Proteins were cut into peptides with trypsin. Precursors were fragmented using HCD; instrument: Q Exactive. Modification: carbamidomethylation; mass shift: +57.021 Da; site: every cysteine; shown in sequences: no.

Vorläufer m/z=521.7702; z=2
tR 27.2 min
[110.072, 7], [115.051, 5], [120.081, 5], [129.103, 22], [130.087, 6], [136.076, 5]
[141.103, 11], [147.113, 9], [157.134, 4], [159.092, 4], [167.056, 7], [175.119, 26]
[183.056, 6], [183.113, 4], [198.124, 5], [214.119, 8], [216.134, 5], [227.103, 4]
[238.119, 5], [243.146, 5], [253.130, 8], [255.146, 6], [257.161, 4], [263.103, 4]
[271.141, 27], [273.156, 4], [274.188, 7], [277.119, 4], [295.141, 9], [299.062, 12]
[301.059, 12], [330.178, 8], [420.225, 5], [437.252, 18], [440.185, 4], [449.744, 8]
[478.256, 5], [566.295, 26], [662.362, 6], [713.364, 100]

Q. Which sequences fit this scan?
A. SK(+114.04)FEYVR - very high

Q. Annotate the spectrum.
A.
- y(1) +R, 175.119
- y(2) +V, 274.188
- y(3) +Y, 437.252
- y(4) +E, 566.295
- y(5) +F, 713.364
- y(6) 2+ +K(+114.04), 478.256
- b(2) +SK(+114.04), 330.178
- y(2)-NH3, 257.161
- y(3)-NH3, 420.225
- int FE, 277.119
- int FEY, 440.185
- imm. F, 120.081
- imm. Y, 136.076

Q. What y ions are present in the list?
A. y1, y2, y3, y4, y5 and y6.

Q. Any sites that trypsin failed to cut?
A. Zero missed sites.

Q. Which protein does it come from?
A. Probable tRNA(His) guanylyltransferase (THG1L, Q9NWX6), residues 33 to 39.